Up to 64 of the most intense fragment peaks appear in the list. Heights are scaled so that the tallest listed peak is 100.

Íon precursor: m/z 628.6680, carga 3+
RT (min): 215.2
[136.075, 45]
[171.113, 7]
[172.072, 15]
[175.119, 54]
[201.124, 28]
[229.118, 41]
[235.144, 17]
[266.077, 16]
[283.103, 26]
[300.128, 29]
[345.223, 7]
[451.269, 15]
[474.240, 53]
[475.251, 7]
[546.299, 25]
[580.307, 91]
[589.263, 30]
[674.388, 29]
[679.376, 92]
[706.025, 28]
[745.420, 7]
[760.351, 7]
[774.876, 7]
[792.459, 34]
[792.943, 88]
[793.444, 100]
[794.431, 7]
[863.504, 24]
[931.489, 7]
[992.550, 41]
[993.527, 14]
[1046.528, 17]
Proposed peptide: NGQPISLKDWASELIGR
Confidence: 0.99
Calculated monoisotopic mass: 1882.9901 Da; Cleavages seen: 8 of 16; Taxon: Pseudomonas putida; Residues the ladder does not order: N1-G2, P4-K8, S12-L14, I15-G16
Labelled peaks: y14²⁺+i at 793.44, y14²⁺ at 792.94, y1 at 175.12, y6 at 674.39, b3 at 300.13, b3-NH3 at 283.10, y9 at 1046.53, b2 at 172.07, y8 at 931.49, y3 at 345.22, y7 at 745.42

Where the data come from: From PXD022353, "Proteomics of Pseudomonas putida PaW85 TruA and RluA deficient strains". Organism of origin: Pseudomonas putida KT2440. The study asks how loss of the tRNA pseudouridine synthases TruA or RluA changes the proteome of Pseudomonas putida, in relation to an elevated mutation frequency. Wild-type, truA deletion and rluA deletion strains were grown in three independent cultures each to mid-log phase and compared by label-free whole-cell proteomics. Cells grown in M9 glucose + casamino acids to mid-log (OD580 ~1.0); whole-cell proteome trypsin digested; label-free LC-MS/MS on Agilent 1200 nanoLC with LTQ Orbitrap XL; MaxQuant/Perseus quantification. Experimental condition: strain: PaW85 (KT2440 isogenic); material: whole cells; genotype: rluA deletion; medium: M9 glucose + casamino acids; time: mid-log phase. Protease used: trypsin. The peptides were measured on LTQ Orbitrap XL.